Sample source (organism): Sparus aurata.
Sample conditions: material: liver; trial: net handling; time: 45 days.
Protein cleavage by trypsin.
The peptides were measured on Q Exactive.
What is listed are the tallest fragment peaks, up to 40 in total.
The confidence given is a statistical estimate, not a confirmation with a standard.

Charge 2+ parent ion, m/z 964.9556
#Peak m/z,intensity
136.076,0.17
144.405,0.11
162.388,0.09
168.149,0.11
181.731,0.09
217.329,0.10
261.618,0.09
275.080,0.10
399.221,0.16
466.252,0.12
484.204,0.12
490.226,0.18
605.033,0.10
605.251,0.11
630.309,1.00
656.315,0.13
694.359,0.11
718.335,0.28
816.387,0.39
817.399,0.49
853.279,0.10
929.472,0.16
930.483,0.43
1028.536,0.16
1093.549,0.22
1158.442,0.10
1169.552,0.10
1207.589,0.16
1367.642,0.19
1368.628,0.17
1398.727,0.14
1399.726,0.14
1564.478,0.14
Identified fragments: immonium Y (136.076); b4 (399.221); y4 (490.226); y5 (605.251); y6 (718.335); y7 (817.399); y8 (930.483); y9 (1093.549); y10 (1207.589); y11 (1367.642)
Candidates, best first:
1. IGLDYC[Carbamidomethyl]NYLVLDEADR [0.99]
Modified residues: carbamidomethylation on C6
Elemental formula: C84H129N21O29S
Share of listed intensity explained: 38%
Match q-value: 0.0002
Precursor neutral mass: 1927.897 Da